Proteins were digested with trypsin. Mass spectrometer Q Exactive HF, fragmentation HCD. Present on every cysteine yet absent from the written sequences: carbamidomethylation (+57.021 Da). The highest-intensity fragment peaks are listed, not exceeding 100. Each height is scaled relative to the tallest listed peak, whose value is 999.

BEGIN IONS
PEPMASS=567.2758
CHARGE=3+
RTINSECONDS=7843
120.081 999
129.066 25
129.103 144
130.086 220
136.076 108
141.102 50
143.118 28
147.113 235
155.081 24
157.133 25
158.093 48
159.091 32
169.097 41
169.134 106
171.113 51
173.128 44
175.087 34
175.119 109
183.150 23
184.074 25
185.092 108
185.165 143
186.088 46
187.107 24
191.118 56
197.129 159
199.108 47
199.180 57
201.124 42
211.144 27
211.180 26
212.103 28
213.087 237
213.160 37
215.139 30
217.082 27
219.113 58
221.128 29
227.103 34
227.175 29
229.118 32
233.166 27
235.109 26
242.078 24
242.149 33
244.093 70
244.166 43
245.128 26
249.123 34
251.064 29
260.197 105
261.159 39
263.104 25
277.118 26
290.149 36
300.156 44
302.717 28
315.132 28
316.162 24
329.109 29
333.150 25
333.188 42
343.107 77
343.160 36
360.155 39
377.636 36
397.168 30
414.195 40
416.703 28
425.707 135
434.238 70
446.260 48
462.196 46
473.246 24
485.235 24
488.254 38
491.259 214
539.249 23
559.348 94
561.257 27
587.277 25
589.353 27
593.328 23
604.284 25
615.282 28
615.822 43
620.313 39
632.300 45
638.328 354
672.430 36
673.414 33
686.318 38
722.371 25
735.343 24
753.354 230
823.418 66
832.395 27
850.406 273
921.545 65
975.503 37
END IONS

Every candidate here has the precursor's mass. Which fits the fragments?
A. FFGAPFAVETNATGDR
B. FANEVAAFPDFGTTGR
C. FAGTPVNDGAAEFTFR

B = FANEVAAFPDFGTTGR.

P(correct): 99%
Fragment assignments: 120.081 is immonium F, 638.328 is y6, 850.406 is b8, 213.087 is int PD, 753.354 is y7, 491.259 is y5, 425.707 is y8++, 175.119 is y1, 185.092 is int PD-CO, 434.238 is y4, 244.093 is int NE, 219.113 is b2, 191.118 is a2, 171.113 is int VA, 158.093 is y1-NH3, 462.196 is b4, 186.088 is int AN, 632.300 is b6, 300.156 is int EVA, 201.124 is int EV-CO, 333.188 is y3, 620.313 is y6-H2O, 360.155 is int FPD, 686.318 is b7-NH3, 290.149 is int AAF, 343.160 is int NEV, 242.149 is int VAA, 229.118 is int EV, 143.118 is int VA-CO, 416.703 is y8-H2O++, 615.282 is b6-NH3, 315.132 is int ANE, 832.395 is b8-H2O, 561.257 is b5, 235.109 is int DF-CO, 245.128 is int FP, 263.104 is int DF, 333.150 is b3, 316.162 is y3-NH3, 473.246 is y5-H2O, 735.343 is y7-H2O